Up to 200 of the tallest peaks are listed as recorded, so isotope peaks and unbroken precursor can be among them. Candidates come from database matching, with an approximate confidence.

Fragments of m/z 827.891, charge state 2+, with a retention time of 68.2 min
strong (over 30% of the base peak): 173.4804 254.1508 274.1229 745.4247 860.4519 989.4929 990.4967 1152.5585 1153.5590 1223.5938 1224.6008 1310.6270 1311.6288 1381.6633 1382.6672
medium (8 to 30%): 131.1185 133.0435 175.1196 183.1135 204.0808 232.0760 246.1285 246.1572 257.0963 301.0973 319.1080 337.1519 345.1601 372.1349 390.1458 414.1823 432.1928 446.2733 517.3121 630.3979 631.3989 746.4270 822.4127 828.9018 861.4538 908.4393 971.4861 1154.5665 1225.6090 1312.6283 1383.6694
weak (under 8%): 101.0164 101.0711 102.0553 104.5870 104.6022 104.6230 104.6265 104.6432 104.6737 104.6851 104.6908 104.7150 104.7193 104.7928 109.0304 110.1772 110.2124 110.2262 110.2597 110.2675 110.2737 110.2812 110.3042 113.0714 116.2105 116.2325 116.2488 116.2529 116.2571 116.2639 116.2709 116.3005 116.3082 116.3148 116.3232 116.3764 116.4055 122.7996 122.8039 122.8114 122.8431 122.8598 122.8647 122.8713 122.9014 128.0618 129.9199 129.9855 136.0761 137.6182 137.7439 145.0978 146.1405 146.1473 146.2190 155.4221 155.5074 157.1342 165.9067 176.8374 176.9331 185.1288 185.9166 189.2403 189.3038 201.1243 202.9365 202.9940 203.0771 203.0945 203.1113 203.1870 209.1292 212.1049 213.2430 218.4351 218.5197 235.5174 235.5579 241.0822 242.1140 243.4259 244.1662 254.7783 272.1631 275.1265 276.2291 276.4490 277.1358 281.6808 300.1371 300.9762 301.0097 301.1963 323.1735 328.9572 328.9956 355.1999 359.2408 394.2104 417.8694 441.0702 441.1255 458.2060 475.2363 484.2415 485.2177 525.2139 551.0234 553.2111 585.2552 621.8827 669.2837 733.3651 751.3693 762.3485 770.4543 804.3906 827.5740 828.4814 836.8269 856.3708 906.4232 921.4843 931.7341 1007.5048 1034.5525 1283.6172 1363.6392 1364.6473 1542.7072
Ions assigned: 175.12 y1 +R, 246.16 y2 +A, 359.24 y3 +I, 446.27 y4 +S, 517.31 y5 +A, 630.40 y6 +I, 745.42 y7 +D, 860.45 y8 +D, 989.49 y9 +E, 1152.56 y10 +Y, 1223.59 y11 +A, 1310.63 y12 +S, 1381.66 y13 +A, 274.12 b2 +IC[Carbamidomethyl], 345.16 b3 +A, 432.19 b4 +S, 971.49 y9-H2O, 762.35 y14-H2O 2+, 414.18 b4-H2O, 485.22 b5-H2O, 246.13 a2, 157.13 IA-CO internal, 183.11 SI-H2O internal, 185.13 IA internal, 201.12 SI internal, 204.08 C[Carbamidomethyl]A-CO internal, 232.08 C[Carbamidomethyl]A internal, 254.15 IAS-H2O internal, 272.16 IAS internal, 301.10 C[Carbamidomethyl]AS-H2O internal, 319.11 C[Carbamidomethyl]AS internal, 390.15 C[Carbamidomethyl]ASA internal, 102.06 Imm-E, 133.04 Imm-C(cam), 136.08 Imm-Y, 275.13 b2 13C, 631.40 y6 13C, 746.43 y7 13C, 861.45 y8 13C, 990.50 y9 13C, 1153.56 y10 13C, 1154.57 y10 13C2, 1224.60 y11 13C, 1225.61 y11 13C2, 1311.63 y12 13C, 1312.63 y12 13C2, 1382.67 y13 13C, 1383.67 y13 13C2
Peptide matches: {"IC[Carbamidomethyl]ASAYEDDIASIAR": "secure, 99%"}
Explained intensity: 69%; From protein: Methyl-accepting chemotaxis protein (DVU_1869, Q72AX1); Position in protein: 266-280; Measured neutral mass: 1653.767 Da

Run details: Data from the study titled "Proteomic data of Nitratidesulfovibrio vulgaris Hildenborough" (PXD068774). Origin (species): Nitratidesulfovibrio vulgaris str. Hildenborough. Recorded for this sample: strain: Hildenborough DSM 644; material: whole cell pellet; treatment: no sulfamethoxazole; dose: 0 µM; medium: hydrogen, acetate, sulfate; time: day 31, late stationary phase; extract: tryptic digest of crude extract. Enzymatic digestion was performed using trypsin. These are HCD spectra acquired on Orbitrap Fusion.